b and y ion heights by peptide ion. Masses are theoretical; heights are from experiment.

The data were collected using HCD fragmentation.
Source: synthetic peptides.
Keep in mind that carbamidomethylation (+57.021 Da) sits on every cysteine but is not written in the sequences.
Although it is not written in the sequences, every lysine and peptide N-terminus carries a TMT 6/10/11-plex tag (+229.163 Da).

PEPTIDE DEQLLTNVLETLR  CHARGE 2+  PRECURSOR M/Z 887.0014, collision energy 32
175.119[92] [y1]
288.203[16] [y2]
345.197[95] [b1]
389.251[71] [y3]
474.240[89] [b2]
518.293[18] [y4]
602.298[84] [b3]
631.377[24] [y5]
715.382[100] [b4]
730.446[16] [y6]
828.466[92] [b5]
844.489[29] [y7]
929.514[39] [b6]
945.536[82] [y8]
1043.557[47] [b7]
1058.620[76] [y9]
1142.625[58] [b8]
1171.704[50] [y10]
1255.710[32] [b9]
1299.763[58] [y11]
1384.752[45] [b10]
1428.806[55] [y12]
1485.800[13] [b11]
1598.884[16] [b12]

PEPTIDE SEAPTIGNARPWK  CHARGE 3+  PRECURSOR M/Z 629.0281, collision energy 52
317.202[48] [b1]
330.208[3] [y3²⁺]
376.276[64] [y1]
443.777[2] [y5²⁺]
446.245[100] [b2]
517.282[79] [b3]
562.355[26] [y2]
614.335[9] [b4]
636.375[1] [y9²⁺]
659.408[36] [y3]
715.382[24] [b5]
828.466[3] [b6]
885.488[3] [b7]
999.531[1] [b8]
1057.610[2] [y7]
1070.568[1] [b9]
1271.742[1] [y9]
1368.795[2] [y10]

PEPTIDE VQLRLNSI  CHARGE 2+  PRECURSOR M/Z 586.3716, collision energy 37
132.102[20] [y1]
219.134[54] [y2]
329.239[94] [b1]
333.177[9] [y3]
363.745[82] [b4²⁺]
420.287[9] [b5²⁺]
457.297[100] [b2]
477.308[44] [b6²⁺]
520.824[47] [b7²⁺]
570.381[40] [b3]
602.362[9] [y5]
715.446[11] [y6]
726.482[3] [b4]
839.566[3] [b5]
843.505[41] [y7]
953.609[2] [b6]

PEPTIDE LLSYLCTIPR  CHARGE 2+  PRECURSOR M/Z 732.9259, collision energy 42
175.119[39] [y1]
272.172[84] [y2]
343.254[100] [b1]
385.256[16] [y3]
456.338[39] [b2]
486.303[13] [y4]
543.370[46] [b3]
646.334[9] [y5]
706.434[61] [b4]
759.418[8] [y6]
819.518[32] [b5]
922.482[8] [y7]
979.548[16] [b6]
1009.514[21] [y8]
1080.596[9] [b7]
1122.598[22] [y9]
1193.680[1] [b8]

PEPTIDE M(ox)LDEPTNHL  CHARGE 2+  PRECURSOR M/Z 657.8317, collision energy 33
269.161[100] [y2]
377.206[9] [b1]
383.204[23] [y3]
484.251[4] [y4]
490.290[5] [b2]
581.304[31] [y5]
592.284[32] [b8²⁺]
605.317[41] [b3]
710.347[11] [y6]
734.359[52] [b4]
825.374[2] [y7]
831.412[2] [b5]
932.460[14] [b6]
938.458[5] [y8]
1046.503[48] [b7]

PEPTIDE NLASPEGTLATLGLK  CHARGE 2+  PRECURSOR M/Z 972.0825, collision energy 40
344.213[100] [b1]
376.276[56] [y1]
457.297[79] [b2]
489.360[17] [y2]
528.334[86] [b3]
546.381[50] [y3]
615.366[61] [b4]
616.377[8] [y10²⁺]
659.465[24] [y4]
712.419[1] [b5]
760.513[24] [y5]
831.550[18] [y6]
841.462[12] [b6]
898.483[8] [b7]
944.634[7] [y7]
999.531[14] [b8]
1045.682[2] [y8]
1102.703[7] [y9]
1112.615[7] [b9]
1183.652[6] [b10]
1231.746[2] [y10]
1284.700[3] [b11]
1328.799[11] [y11]
1397.784[2] [b12]
1415.831[4] [y12]
1454.805[2] [b13]
1486.868[2] [y13]

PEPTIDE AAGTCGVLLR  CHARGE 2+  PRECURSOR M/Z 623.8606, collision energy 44
175.119[100] [y1]
288.203[8] [y2]
301.207[30] [b1]
359.207[5] [y6²⁺]
372.244[14] [b2]
401.287[8] [y3]
429.266[12] [b3]
557.377[8] [y5]
690.344[16] [b5]
717.408[6] [y6]
747.366[60] [b6]
818.455[21] [y7]
846.434[33] [b7]
875.477[7] [y8]
946.514[13] [y9]
959.518[9] [b8]
1072.602[4] [b9]

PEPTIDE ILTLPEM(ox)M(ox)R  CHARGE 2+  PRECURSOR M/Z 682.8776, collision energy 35
175.119[31] [y1]
322.154[5] [y2]
343.254[100] [b1]
456.338[49] [b2]
469.190[6] [y3]
557.386[62] [b3]
670.470[100] [b4]
695.285[6] [y5]
767.523[3] [b5]
896.565[27] [b6]
909.417[4] [y7]
1022.501[5] [y8]
1043.601[2] [b7]

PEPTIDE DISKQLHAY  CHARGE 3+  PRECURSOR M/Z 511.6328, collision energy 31
182.081[4] [y1]
253.118[4] [y2]
345.197[1] [b1]
390.177[5] [y3]
451.789[11] [b4²⁺]
458.281[2] [b2]
515.818[53] [b5²⁺]
572.361[100] [b6²⁺]
640.890[11] [b7²⁺]

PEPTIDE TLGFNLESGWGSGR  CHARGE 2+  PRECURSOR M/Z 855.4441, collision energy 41
175.119[43] [y1]
232.140[12] [y2]
319.172[8] [y3]
331.218[100] [b1]
376.194[21] [y4]
444.302[37] [b2]
501.323[52] [b3]
562.273[13] [y5]
619.295[18] [y6]
648.392[28] [b4]
706.327[56] [y7]
762.435[64] [b5]
835.369[11] [y8]
875.519[15] [b6]
948.453[12] [y9]
1004.561[15] [b7]
1062.496[10] [y10]
1091.593[6] [b8]
1148.615[8] [b9]
1209.565[7] [y11]
1266.586[20] [y12]
1379.670[14] [y13]

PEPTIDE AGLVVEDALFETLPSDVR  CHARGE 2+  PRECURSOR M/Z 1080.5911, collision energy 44
175.119[36] [y1]
274.187[100] [y2]
301.207[20] [b1]
358.229[51] [b2]
389.214[2] [y3]
471.313[60] [b3]
570.381[42] [b4]
573.299[10] [y5]
669.450[16] [b5]
686.383[5] [y6]
787.431[7] [y7]
798.492[7] [b6]
913.519[33] [b7]
916.473[2] [y8]
984.556[20] [b8]
1063.542[2] [y9]
1097.640[7] [b9]
1176.626[2] [y10]
1244.709[2] [b10]
1247.663[12] [y11]
1362.690[2] [y12]
1373.751[1] [b11]
1491.733[2] [y13]
1590.801[2] [y14]

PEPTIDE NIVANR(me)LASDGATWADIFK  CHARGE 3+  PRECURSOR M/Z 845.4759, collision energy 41
344.213[85] [b1]
376.276[100] [y1]
456.285[8] [b6²⁺]
457.297[67] [b2]
523.344[92] [y2]
556.366[68] [b3]
591.861[6] [b9²⁺]
627.403[36] [b4]
636.428[76] [y3]
649.375[82] [b10²⁺]
677.886[16] [b11²⁺]
713.404[23] [b12²⁺]
741.446[32] [b5]
751.455[39] [y4]
763.928[24] [b13²⁺]
822.492[43] [y5]
892.486[10] [b15²⁺]
950.000[43] [b16²⁺]
1008.572[13] [y6]
1109.619[8] [y7]
1237.678[12] [y9]
1297.743[23] [b10]
1510.774[7] [y12]
1526.849[6] [b13]
1898.992[8] [b16]